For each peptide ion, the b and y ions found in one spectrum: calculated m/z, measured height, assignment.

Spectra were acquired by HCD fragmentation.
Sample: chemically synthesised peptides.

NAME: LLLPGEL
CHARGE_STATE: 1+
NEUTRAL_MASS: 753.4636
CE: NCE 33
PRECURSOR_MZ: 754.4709
m/z (Th)  RA (%)    annotation
=============================
227.175   18        b(2)
261.145   4         y(2)
318.166   6         y(3)
340.259   2         b(3)
415.219   100       y(4)
528.303   13        y(5)
623.376   1         b(6)

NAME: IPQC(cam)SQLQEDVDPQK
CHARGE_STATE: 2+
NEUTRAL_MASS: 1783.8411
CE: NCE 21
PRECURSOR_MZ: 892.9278
m/z (Th)  RA (%)    annotation
=============================
372.224   80        y(3)
787.859   20        y(13)²⁺
836.386   100       y(14)²⁺
1413.631  60        b(12)

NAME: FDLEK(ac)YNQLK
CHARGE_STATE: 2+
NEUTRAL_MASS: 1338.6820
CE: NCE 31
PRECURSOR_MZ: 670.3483
m/z (Th)  RA (%)    annotation
=============================
147.113   20        y(1)
260.197   19        y(2)
263.103   82        b(2)
376.187   21        b(3)
388.255   12        y(3)
418.237   11        y(6)²⁺
482.759   5         y(7)²⁺
502.298   44        y(4)
505.229   9         b(4)
539.301   21        y(8)²⁺
665.362   90        y(5)
675.335   7         b(5)
835.467   100       y(6)
838.398   3         b(6)
952.441   1         b(7)
964.510   77        y(7)
1077.594  40        y(8)
1080.500  2         b(8)
1192.621  26        y(9)

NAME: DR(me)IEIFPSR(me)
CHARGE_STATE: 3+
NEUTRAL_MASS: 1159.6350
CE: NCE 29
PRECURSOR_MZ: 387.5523
m/z (Th)  RA (%)    annotation
=============================
187.113   14        y(3)²⁺
189.135   22        y(1)
260.648   2         y(4)²⁺
264.642   2         b(4)²⁺
276.167   13        y(2)
286.151   4         b(2)
373.219   100       y(3)
399.235   5         b(3)
520.288   15        y(4)
528.278   93        b(4)
633.372   3         y(5)
641.362   55        b(5)
788.430   3         b(6)

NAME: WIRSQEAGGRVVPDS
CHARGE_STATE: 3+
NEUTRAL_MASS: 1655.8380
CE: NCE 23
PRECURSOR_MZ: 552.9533
m/z (Th)  RA (%)    annotation
=============================
106.050   13        y(1)
300.171   1         b(2)
318.130   44        y(3)
336.185   2         b(5)²⁺
400.706   7         b(6)²⁺
417.198   1         y(4)
436.225   7         b(7)²⁺
543.304   1         b(4)
620.831   3         b(11)²⁺
670.365   100       b(12)²⁺
671.362   19        b(5)
679.345   7         y(13)²⁺
729.389   2         y(7)
735.887   4         y(14)²⁺
776.405   34        b(14)²⁺
786.410   9         y(8)
800.405   3         b(6)
857.448   3         y(9)

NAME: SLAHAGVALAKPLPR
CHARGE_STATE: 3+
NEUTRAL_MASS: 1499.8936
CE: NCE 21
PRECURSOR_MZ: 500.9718
m/z (Th)  RA (%)    annotation
=============================
482.309   100       y(4)
511.329   33        y(10)²⁺
546.848   67        y(11)²⁺
615.378   67        y(12)²⁺
650.896   67        y(13)²⁺

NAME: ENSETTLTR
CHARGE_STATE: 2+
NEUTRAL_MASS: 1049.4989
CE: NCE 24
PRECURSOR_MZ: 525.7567
m/z (Th)  RA (%)    annotation
=============================
175.119   12        y(1)
244.093   19        b(2)
276.167   37        y(2)
296.177   1         y(5)²⁺
331.125   5         b(3)
389.251   34        y(3)
404.214   7         y(7)²⁺
460.167   3         b(4)
461.235   4         y(8)²⁺
490.298   58        y(4)
591.346   100       y(5)
720.389   25        y(6)
807.421   59        y(7)
921.464   3         y(8)

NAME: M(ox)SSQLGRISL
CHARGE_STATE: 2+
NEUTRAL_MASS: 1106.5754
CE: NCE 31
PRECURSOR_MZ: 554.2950
m/z (Th)  RA (%)    annotation
=============================
132.102   12        y(1)
219.134   17        y(2)
235.075   49        b(2)
322.107   9         b(3)
388.690   13        b(7)²⁺
450.165   11        b(4)
545.341   100       y(5)
658.425   83        y(6)
776.372   7         b(7)
786.483   41        y(7)
873.515   75        y(8)
889.456   8         b(8)
960.547   30        y(9)

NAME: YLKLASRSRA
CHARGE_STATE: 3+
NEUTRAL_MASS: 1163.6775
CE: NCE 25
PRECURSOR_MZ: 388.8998
m/z (Th)  RA (%)    annotation
=============================
277.155   4         b(2)
324.183   3         y(6)²⁺
380.725   17        y(7)²⁺
444.772   100       y(8)²⁺
501.314   45        y(9)²⁺

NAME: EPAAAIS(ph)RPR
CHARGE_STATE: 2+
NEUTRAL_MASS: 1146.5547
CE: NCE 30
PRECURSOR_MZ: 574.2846
m/z (Th)  RA (%)    annotation
=============================
175.119   84        y(1)
227.103   37        b(2)
272.172   100       y(2)
425.718   26        y(7)²⁺
428.273   45        y(3)
509.763   47        y(9)²⁺
595.271   37        y(4)
708.355   29        y(5)
779.392   63        y(6)
850.430   54        y(7)

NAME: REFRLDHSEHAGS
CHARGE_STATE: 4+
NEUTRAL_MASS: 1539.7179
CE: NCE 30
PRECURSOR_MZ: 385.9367
m/z (Th)  RA (%)    annotation
=============================
106.050   29        y(1)
163.071   14        y(2)
286.151   16        b(2)
295.164   5         b(4)²⁺
318.835   5         b(7)³⁺
347.846   2         b(8)³⁺
371.167   2         y(4)
390.860   4         b(9)³⁺
409.219   82        b(6)²⁺
436.546   39        b(10)³⁺
460.225   2         b(11)³⁺
477.749   13        b(7)²⁺
479.232   3         b(12)³⁺
521.265   12        b(8)²⁺
585.786   100       b(9)²⁺
654.316   6         b(10)²⁺
817.432   2         b(6)

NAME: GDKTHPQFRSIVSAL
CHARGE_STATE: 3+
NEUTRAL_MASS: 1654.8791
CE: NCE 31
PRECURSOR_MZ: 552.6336
m/z (Th)  RA (%)    annotation
=============================
132.102   95        y(1)
173.056   3         b(2)
203.139   41        y(2)
270.132   1         b(5)²⁺
290.171   8         y(3)
301.151   1         b(3)
382.688   3         b(7)²⁺
389.239   1         y(4)
402.198   6         b(4)
534.273   3         b(9)²⁺
539.257   43        b(5)
559.322   12        y(10)²⁺
577.789   6         b(10)²⁺
589.356   3         y(6)
627.851   3         y(11)²⁺
634.331   32        b(11)²⁺
678.375   4         y(12)²⁺
683.865   52        b(12)²⁺
727.381   100       b(13)²⁺
742.423   7         y(13)²⁺
762.900   96        b(14)²⁺
892.525   4         y(8)
1117.636  4         y(10)

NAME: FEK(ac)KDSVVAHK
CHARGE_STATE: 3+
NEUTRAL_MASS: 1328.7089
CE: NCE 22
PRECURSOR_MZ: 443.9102
m/z (Th)  RA (%)    annotation
=============================
147.113   8         y(1)
227.642   13        y(4)²⁺
277.118   24        b(2)
277.176   2         y(5)²⁺
284.172   7         y(2)
320.692   14        y(6)²⁺
345.676   17        b(5)²⁺
355.209   24        y(3)
378.206   3         y(7)²⁺
389.193   13        b(6)²⁺
438.727   25        b(7)²⁺
442.253   12        y(8)²⁺
447.224   8         b(3)
454.277   78        y(4)
488.261   6         b(8)²⁺
527.306   100       y(9)²⁺
553.346   8         y(5)
591.828   58        y(10)²⁺
592.309   34        b(10)²⁺
640.378   7         y(6)
690.346   13        b(5)
755.405   6         y(7)
777.378   11        b(6)
876.446   12        b(7)
1046.552  6         b(9)